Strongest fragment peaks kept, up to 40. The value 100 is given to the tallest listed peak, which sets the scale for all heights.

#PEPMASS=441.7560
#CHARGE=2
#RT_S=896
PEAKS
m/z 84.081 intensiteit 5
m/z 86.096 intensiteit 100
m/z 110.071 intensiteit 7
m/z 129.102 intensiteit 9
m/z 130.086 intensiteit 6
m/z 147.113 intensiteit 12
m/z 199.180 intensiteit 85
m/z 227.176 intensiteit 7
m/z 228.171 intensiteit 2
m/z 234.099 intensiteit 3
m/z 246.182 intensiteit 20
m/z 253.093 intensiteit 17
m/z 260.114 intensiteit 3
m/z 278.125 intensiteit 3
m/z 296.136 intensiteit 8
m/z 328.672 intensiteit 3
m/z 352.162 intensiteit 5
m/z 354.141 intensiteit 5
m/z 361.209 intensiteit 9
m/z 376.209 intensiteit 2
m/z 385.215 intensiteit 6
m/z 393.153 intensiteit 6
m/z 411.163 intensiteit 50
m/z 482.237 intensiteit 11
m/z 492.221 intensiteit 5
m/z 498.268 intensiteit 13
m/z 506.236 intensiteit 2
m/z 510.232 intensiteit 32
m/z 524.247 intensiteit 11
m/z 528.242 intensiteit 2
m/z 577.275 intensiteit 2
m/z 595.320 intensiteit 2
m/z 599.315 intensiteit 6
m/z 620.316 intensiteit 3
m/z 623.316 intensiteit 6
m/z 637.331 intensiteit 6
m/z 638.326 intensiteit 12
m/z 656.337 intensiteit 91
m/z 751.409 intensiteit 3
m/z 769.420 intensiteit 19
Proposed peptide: LIGTHDVK (very strong)
Modifications: none | Monoisotopic mass: 881.4971 Da | Precursor error: +0.4 ppm | Share of listed intensity explained: 85% | Organism: Pisum sativum | Observed mass: 881.497 Da | Stretches of unproven order: none
Peak assignments:
84.081 imm(K-NH3)
86.096 imm(L/I)
110.071 imm(H)
129.102 y(1)-H2O
130.086 y(1)-NH3
147.113 y(1)
199.180 a(2)
227.176 b(2)
228.171 y(2)-H2O
246.182 y(2)
253.093 int(HD)
278.125 int(GTH-H2O)
296.136 int(GTH)
328.672 y(6) 2+
352.162 int(HDV)
354.141 int(THD)
361.209 y(3)
376.209 y(7)-H2O 2+
385.215 y(7) 2+
411.163 int(GTHD)
498.268 y(4)
599.315 y(5)
637.331 b(6)
638.326 y(6)-H2O
656.337 y(6)
751.409 y(7)-H2O
769.420 y(7)

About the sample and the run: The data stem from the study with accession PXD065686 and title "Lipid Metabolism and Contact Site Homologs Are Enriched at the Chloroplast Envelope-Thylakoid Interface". Sample from Lathyrus oleraceus. Sample conditions: material: chloroplast membrane fraction; extract: sucrose gradient membrane fraction, in-gel tryptic digest. Proteolysis: trypsin. Acquisition instrument: Orbitrap Eclipse.